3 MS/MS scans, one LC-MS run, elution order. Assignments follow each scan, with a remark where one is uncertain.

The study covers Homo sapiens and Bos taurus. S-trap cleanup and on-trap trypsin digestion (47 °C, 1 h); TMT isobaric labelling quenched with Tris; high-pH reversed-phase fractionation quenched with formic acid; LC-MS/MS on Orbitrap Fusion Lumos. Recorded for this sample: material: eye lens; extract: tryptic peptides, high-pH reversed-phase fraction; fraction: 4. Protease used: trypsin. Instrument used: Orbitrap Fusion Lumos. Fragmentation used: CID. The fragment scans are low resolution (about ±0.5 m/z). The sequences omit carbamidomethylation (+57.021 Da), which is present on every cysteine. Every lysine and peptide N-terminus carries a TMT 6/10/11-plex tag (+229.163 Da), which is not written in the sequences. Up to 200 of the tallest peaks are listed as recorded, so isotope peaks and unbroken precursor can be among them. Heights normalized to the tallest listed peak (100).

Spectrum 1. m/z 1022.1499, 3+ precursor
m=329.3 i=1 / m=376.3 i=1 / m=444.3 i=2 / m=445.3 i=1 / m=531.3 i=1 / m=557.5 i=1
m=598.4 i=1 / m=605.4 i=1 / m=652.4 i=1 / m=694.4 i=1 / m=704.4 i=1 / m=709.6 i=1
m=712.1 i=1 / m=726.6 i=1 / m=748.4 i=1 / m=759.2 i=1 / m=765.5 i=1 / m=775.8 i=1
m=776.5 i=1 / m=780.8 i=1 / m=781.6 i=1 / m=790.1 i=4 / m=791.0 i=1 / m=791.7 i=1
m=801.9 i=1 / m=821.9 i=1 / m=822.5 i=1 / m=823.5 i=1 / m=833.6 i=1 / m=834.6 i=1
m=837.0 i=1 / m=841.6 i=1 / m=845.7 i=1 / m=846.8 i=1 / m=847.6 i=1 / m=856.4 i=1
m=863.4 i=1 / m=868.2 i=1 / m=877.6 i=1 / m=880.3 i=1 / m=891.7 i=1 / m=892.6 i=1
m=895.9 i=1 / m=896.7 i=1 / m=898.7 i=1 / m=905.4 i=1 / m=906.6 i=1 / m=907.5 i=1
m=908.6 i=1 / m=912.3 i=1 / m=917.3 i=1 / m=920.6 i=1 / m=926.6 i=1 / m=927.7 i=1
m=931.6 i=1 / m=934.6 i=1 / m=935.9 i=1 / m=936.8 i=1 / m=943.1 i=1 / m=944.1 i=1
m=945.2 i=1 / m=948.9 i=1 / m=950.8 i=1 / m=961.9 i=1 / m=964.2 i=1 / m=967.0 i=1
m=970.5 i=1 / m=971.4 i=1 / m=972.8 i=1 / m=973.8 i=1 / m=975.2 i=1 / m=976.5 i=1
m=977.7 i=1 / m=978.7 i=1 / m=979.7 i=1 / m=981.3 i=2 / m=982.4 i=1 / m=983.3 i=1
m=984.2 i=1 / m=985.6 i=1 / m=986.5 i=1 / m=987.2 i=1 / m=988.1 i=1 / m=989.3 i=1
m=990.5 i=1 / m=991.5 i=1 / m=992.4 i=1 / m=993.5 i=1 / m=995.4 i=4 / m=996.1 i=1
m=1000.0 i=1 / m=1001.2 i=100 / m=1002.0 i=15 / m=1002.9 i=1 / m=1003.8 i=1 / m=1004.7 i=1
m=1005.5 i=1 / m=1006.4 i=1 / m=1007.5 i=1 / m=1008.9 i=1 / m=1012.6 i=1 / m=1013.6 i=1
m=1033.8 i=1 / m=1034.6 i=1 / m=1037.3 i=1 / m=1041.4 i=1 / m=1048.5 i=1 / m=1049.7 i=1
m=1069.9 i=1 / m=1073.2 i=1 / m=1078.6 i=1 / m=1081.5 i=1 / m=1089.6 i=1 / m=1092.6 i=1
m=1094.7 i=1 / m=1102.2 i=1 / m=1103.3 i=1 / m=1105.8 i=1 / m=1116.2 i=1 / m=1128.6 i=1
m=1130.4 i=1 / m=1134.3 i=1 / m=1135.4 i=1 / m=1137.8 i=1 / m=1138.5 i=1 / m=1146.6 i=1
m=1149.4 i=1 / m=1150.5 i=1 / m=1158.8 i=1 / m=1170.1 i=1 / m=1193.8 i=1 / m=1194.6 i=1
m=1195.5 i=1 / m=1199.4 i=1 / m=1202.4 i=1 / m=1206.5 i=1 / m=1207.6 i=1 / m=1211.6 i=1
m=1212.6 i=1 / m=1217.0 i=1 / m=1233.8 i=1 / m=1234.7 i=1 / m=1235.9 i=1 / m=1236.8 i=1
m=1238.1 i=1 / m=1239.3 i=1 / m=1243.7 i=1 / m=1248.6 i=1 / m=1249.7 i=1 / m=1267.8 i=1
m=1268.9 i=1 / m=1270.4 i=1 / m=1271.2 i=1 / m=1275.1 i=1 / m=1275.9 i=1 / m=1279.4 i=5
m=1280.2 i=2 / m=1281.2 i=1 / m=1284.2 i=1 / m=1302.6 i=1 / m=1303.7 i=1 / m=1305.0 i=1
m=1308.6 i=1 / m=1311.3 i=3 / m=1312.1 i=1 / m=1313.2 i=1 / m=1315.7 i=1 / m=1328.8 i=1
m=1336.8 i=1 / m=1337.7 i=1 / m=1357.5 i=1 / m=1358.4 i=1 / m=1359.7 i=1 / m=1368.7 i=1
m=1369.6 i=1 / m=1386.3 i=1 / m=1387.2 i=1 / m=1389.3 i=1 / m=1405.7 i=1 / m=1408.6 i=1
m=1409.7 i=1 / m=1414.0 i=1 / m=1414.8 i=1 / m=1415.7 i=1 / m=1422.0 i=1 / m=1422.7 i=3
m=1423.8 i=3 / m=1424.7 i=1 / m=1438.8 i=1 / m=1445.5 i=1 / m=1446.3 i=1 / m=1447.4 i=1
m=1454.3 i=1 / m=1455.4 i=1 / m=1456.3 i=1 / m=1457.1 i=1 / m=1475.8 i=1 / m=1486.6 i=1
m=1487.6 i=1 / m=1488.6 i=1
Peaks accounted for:
- 1422.7: y11
- 790.1: y12++ +R
- 1311.3: y20++
- 1423.8: y11 iso1
Sequence: VDSGCWM[+15.9949]LYERPNYQGHQYFLR, 60%; alternatively something else, 40%

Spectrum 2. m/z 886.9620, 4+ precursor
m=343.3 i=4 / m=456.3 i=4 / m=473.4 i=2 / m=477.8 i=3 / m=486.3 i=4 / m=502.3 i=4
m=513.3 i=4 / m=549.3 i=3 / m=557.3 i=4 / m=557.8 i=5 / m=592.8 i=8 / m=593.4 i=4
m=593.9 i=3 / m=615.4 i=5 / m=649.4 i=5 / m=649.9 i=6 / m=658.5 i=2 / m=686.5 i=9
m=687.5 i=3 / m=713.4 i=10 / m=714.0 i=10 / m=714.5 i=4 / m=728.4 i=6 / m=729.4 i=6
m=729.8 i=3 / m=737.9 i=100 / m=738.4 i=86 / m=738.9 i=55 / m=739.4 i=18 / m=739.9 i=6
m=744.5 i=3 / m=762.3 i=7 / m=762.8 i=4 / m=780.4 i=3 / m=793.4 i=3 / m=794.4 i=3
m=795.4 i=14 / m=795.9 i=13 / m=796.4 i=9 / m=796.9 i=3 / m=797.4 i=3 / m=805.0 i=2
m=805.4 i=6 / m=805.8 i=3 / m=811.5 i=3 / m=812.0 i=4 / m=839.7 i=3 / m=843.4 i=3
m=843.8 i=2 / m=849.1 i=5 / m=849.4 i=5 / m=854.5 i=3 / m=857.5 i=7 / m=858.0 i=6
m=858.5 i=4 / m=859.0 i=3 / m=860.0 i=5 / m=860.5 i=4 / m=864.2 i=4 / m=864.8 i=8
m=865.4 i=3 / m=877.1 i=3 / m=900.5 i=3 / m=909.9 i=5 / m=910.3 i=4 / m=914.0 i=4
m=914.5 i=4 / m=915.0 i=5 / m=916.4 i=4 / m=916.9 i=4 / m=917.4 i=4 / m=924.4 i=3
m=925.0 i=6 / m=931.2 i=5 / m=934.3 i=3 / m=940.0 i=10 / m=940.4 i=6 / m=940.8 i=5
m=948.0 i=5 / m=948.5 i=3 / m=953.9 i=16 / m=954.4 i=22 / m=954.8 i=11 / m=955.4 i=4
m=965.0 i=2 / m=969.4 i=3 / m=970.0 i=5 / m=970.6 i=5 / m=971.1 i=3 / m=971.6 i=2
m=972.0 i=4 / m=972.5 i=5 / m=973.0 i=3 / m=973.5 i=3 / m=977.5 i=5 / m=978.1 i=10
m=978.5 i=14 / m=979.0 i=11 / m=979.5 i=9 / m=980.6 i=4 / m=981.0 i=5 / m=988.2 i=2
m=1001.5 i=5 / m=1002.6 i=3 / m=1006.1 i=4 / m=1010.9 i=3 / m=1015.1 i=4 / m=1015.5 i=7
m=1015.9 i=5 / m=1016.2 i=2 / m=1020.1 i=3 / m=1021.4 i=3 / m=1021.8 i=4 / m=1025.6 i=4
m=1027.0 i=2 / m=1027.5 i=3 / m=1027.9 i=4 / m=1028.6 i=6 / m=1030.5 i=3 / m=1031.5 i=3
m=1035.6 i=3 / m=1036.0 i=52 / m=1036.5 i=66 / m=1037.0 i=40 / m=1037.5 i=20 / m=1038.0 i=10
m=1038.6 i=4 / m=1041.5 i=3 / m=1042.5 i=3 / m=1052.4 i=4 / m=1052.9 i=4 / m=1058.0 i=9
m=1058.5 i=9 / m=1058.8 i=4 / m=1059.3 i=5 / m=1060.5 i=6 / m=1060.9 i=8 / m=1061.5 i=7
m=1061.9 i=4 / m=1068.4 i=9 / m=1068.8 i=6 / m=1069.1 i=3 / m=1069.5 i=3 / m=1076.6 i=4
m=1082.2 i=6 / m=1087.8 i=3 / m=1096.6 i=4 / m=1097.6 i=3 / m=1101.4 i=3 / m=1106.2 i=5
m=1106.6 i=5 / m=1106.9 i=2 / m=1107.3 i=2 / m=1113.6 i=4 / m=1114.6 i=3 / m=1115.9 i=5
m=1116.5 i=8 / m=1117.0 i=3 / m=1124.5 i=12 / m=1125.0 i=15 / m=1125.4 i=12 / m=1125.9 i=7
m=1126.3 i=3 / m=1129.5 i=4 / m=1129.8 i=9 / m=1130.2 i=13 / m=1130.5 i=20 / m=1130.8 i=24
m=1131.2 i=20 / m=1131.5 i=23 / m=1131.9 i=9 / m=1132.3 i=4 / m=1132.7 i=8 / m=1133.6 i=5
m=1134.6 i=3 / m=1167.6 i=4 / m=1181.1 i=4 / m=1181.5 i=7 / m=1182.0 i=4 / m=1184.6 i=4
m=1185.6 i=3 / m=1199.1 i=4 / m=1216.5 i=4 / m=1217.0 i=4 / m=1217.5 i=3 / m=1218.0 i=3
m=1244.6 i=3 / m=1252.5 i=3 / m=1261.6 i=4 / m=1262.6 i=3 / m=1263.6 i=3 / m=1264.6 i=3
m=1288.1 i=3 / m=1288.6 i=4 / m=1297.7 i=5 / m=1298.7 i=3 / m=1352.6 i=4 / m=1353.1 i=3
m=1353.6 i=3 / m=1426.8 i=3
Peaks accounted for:
- 502.3: y4
- 615.4: y5 +L
- 728.4: y6 +L
- 1001.5: y8 +IC
- 1261.6: y10 +EM
- 737.9: y12++ +GR
- 795.4: y13++ +D
- 1060.9: y17++
- 1125.0: y18++ +Q
- 1068.4: y27+++
- 343.3: b1 +L
- 456.3: b2 +L
- 686.5: b4 +TE
- 1184.6: b9
- 592.8: b9++
- 713.4: b11++ +LQ
- 978.5: b15++
- 1036.5: b16++ +D
- 940.0: b22+++
- 1058.0: b25+++ +LLQ
- 687.5: b4 iso1
- 1002.6: y8 iso1
- 1185.6: b9 iso1
- 1262.6: y10 iso1
Sequence: LLTEREAAALQCQLEDGREMICLLQAQR, 99%
PTMs: only the fixed ones
Elemental formula: C145[13C]4H255N44[15N]O48S3
Explained intensity: 22%
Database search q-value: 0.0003
Organism: Bos taurus

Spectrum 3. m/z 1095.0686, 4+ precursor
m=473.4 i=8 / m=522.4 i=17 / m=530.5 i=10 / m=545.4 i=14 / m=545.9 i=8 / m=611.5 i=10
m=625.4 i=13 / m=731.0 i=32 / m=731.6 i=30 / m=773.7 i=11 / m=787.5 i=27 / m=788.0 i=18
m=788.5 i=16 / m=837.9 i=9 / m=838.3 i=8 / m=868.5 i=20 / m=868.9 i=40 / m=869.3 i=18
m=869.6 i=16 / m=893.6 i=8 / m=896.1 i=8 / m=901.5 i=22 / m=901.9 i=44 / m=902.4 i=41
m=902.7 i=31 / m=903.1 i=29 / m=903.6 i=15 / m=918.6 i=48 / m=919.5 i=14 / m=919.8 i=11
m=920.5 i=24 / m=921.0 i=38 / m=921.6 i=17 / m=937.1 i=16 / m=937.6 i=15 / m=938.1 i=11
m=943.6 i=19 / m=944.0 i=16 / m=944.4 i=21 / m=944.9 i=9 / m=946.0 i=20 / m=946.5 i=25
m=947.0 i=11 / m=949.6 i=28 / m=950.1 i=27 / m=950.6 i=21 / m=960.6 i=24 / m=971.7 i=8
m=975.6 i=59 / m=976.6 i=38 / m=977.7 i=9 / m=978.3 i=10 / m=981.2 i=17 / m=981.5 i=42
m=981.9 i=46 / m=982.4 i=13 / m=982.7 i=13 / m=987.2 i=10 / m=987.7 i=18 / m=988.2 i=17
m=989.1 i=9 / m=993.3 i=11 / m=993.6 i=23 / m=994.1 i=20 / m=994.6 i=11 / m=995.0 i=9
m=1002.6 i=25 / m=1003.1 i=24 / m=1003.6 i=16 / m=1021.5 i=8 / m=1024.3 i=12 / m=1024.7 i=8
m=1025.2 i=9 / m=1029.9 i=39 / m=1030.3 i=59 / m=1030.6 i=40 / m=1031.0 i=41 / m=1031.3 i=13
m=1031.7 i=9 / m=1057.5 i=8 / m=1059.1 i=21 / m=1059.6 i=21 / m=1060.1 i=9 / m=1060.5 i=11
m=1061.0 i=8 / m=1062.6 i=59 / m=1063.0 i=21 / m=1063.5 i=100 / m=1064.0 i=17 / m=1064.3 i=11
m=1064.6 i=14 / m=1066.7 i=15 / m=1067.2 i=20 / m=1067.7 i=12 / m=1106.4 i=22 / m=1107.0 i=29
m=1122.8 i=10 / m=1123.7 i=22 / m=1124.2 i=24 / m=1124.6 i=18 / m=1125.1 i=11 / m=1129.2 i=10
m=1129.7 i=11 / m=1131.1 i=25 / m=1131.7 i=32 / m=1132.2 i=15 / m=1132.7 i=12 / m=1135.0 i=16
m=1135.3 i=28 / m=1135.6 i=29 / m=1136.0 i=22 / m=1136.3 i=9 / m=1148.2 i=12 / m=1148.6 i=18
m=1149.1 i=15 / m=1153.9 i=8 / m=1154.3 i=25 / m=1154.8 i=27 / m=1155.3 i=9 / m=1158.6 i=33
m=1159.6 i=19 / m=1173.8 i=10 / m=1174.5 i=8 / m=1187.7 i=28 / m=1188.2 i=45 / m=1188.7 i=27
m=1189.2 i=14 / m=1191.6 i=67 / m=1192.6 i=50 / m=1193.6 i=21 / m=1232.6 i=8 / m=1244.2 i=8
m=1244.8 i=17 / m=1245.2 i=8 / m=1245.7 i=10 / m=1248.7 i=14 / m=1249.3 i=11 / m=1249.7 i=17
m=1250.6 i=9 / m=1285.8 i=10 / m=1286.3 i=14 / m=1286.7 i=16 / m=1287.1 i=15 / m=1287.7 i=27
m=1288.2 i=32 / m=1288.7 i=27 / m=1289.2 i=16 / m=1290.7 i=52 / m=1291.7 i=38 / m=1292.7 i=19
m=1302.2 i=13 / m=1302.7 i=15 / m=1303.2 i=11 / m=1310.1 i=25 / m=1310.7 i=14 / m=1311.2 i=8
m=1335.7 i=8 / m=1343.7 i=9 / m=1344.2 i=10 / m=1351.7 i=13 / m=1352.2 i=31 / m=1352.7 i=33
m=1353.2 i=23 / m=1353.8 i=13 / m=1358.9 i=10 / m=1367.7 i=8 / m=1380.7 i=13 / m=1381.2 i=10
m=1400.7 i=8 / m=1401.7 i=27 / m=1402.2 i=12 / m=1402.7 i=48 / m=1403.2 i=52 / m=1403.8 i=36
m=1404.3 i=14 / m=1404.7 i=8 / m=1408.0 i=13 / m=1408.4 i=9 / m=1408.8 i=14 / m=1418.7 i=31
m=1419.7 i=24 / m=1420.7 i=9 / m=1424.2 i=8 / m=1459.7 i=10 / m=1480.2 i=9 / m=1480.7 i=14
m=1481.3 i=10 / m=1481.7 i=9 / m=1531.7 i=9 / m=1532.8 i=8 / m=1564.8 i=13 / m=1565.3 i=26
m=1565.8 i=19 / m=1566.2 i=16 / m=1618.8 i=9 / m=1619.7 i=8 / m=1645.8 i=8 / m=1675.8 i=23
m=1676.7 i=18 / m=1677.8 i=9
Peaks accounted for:
- 522.4: y4
- 918.6: y7 +PWL
- 975.6: y8 +G
- 1062.6: y9 +S
- 1191.6: y10 +E
- 1290.7: y11 +V
- 1418.7: y12 +Q
- 1066.7: y17++
- 1131.1: y18++ +E
- 1187.7: y19++ +L
- 1244.2: y20++ +L
- 1287.7: y21++ +S
- 1352.7: y22++ +E
- 1403.2: y23++ +T
- 960.6: b6
- 1249.7: b8 +EC
- 731.0: b10++ +PN
- 1123.7: b17++
- 868.9: b18+++ +K
- 1030.3: b23+++
- 1400.7: y12-H2O
- 1232.6: b8-NH3
- 901.9: y22+++ or b19+++
- 919.5: y7 iso1
- 976.6: y8 iso1
- 1192.6: y10 iso1
- 1250.6: b8 iso1
- 1291.7: y11 iso1
- 1419.7: y12 iso1
Sequence: RCELTAECPNLTESLLEKVGSIQVESGPWLAFER, 99%
PTMs: only the fixed ones
Elemental formula: C186[13C]8H312N48[15N]2O60S2
Explained intensity: 24%
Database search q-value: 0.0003
Organism: Bos taurus